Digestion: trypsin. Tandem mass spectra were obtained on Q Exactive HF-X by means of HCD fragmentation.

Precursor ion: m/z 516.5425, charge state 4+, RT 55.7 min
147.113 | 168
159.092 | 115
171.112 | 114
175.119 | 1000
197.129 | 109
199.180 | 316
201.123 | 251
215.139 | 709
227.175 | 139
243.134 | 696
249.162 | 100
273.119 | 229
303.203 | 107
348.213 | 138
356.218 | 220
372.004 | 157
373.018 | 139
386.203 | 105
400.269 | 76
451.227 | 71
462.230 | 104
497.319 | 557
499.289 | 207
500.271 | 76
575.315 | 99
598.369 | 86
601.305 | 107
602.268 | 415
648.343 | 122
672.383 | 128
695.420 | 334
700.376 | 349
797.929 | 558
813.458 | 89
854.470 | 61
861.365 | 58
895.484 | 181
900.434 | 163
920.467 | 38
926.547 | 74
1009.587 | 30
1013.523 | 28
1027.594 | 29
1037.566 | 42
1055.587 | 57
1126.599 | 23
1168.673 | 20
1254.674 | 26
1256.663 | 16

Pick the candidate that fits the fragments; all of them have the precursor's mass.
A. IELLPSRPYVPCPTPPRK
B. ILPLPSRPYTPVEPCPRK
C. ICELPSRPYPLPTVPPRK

Chosen: A (IELLPSRPYVPCPTPPRK). Matches (b and y ions) = 14 for A, 3 for B and 4 for C.

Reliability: firm, 99%
Ions assigned:
147.113 → y1
197.129 → int. VP
199.180 → int. LL-CO
215.139 → a2
227.175 → int. LL
243.134 → b2
249.162 → y4++
348.213 → y6++
356.218 → b3
400.269 → y3
497.319 → y4
598.369 → y5
601.305 → int. PSRPY
695.420 → y6
700.376 → int. PSRPYV
797.929 → y14++
854.470 → y15++
895.484 → y8
1168.673 → b10
1254.674 → y11